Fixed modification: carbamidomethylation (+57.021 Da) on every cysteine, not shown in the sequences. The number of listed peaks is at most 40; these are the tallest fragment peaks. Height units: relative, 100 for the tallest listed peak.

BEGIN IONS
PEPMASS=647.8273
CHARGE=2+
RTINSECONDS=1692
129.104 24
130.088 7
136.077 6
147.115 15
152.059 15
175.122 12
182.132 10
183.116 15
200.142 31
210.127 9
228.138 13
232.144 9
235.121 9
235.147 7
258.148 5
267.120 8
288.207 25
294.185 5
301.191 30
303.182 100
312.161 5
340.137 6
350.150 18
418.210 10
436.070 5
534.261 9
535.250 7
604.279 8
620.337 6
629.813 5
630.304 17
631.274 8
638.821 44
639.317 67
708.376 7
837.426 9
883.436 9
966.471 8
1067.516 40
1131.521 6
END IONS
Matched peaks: 147.115 y1+, 708.376 y5+, 837.426 y6+, 966.471 y7+, 1067.516 y8+, 534.261 y8++, 228.138 b2+, 129.104 y1-H2O+, 130.088 y1-NH3+, 258.148 y2-H2O+, 210.127 b2-H2O+, 312.161 b3-NH3+, 1131.521 b9-NH3+, 200.142 a2+, 301.191 a3+, 638.821 parent-H2O++, 639.317 parent-NH3++
Interpretation: QVTEEERFEK - 0.99
Modifications: none
Chemical formula: C55H87N15O21
Monoisotopic mass: 1293.6201 Da
Share of listed intensity explained: 51%
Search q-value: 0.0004
Order taken from the database: Q1-V2, E6-E9

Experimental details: Recorded for this sample: material: bacterial cells; medium: meat simulation medium; time: exponential growth phase. The enzyme used for digestion was trypsin. The mass spectrometer used was Q Exactive HF-X, with HCD as the fragmentation method.